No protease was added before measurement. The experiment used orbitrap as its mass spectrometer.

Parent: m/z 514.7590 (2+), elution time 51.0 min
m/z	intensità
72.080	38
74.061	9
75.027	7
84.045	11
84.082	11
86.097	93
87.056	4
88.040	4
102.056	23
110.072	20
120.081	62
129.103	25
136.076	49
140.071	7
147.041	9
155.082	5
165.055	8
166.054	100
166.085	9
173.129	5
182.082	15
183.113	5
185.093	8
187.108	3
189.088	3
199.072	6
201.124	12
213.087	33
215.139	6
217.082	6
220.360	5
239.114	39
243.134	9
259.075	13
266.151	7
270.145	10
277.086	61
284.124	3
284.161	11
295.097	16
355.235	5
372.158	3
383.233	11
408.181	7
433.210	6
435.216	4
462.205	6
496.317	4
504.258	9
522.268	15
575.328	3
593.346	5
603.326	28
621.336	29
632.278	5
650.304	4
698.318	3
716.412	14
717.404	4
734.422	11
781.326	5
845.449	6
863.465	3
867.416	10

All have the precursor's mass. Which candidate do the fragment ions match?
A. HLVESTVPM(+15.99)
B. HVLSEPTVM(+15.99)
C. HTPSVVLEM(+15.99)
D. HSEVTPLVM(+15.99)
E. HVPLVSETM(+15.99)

Final answer: C, HTPSVVLEM(+15.99). Totals of matched b and y ions: 2 for A, 2 for B, 8 for C, 2 for D and 2 for E.

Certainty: very strong, 99%
Assignments:
72.080 V immonium
74.061 T immonium
84.045 E-18 immonium
86.097 L/I immonium
102.056 E immonium
110.072 H immonium
166.054 y1
185.093 PS internal
187.108 SV internal
215.139 LE-28 internal
239.114 b2
243.134 LE internal
266.151 PSV-18 internal
277.086 y2-18
284.161 PSV internal
295.097 y2
383.233 PSVV internal
408.181 y3
496.317 PSVVL internal
504.258 b5-18
522.268 b5
593.346 a6
603.326 b6-18
621.336 b6
716.412 b7-18
734.422 b7
845.449 b8-18
863.465 b8